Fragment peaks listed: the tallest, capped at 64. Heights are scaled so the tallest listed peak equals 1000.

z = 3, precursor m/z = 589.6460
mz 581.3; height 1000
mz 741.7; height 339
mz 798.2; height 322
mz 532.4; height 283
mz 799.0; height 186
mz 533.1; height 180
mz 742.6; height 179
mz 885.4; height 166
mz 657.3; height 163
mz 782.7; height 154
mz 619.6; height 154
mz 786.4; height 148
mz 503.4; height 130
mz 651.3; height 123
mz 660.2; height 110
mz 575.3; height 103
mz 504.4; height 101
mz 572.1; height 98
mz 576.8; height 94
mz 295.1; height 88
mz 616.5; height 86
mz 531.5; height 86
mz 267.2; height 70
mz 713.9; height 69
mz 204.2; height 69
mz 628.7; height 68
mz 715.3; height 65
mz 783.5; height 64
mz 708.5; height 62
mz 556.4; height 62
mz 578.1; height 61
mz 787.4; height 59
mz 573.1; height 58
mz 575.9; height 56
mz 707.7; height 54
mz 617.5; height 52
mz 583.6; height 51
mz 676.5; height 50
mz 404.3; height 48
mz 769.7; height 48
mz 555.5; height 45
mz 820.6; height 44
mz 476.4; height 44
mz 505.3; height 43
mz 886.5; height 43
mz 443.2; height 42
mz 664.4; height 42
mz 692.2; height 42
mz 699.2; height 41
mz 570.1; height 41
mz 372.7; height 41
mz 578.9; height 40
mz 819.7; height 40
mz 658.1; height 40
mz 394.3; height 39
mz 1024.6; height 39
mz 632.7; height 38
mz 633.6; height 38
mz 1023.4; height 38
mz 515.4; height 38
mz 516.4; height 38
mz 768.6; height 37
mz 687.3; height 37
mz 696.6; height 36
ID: TAIYKEMADKLVAEGK
ID confidence: secure
Modifications: none; Chemical formula: C78H131N19O25S; Mass error: -6.9 ppm; Protein: glutamate--tRNA ligase (CHLRE_07g313700v5, A0A2K3DII9); Residues: 143-158; Species: Chlamydomonas reinhardtii; Precursor neutral mass: 1765.916 Da; Order taken from the database: T1-A2, K5-E6, M7-D9, A13-E14, G15-K16
What each peak is:
741.7,y13^2+
798.2,y14^2+
532.4,y14^3+
782.7,b14^2+
503.4,y5
660.2,y12^2+
616.5,y6
531.5,y10^2+
204.2,y2
404.3,y4
1023.4,b9

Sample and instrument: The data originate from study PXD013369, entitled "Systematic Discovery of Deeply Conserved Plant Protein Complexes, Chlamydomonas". The sample originates from Chlamydomonas reinhardtii. The sample: run type: fraction series; strain: UTEX 2337 (cell wall-less); material: whole cells; extract: nuclear extract (CelLytic PN kit); method: size exclusion fractionation (BioSep-SEC-s4000), Orbitrap Fusion; fraction: 34. Enzymatic digestion was performed using trypsin. Expect fragment mass errors of up to 0.5 m/z.